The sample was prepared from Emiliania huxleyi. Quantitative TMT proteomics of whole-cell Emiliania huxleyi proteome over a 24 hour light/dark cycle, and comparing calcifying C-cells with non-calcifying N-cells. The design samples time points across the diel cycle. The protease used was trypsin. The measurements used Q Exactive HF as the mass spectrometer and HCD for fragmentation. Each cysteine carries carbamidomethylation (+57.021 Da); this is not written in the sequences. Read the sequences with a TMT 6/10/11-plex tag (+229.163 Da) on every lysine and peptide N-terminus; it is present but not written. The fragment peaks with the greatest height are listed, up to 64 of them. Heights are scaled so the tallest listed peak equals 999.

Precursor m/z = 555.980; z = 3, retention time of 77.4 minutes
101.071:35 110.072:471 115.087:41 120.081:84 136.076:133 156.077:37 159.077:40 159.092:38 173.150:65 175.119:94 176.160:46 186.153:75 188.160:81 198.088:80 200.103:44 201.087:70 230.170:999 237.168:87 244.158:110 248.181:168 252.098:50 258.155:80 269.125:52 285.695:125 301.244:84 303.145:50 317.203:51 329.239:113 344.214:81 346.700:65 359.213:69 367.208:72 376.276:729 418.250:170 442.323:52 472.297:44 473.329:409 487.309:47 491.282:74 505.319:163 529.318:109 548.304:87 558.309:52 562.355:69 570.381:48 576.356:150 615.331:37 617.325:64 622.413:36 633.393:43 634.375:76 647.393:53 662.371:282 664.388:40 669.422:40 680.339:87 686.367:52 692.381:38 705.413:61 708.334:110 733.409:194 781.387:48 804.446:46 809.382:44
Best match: STPFAAQSAAEK
Confidence: 0.99
Calculated mass: 1664.9139 Da; Backbone bonds with an ion: 9 of 11; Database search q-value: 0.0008; Taxon: Emiliania huxleyi; Measured neutral mass: 1664.918 Da; Order taken from the database: P3-F4, Q7-S8
Annotation:
immonium Q 101.071
immonium F 120.081
whole tag 230.170
y2-H2O++ 244.158
b1 317.203
y1 376.276
b2 418.250
a3 487.309
y2 505.319
y3 576.356
a4 634.375
y4 647.393
b4 662.371
a5 705.413
b5 733.409
b6 804.446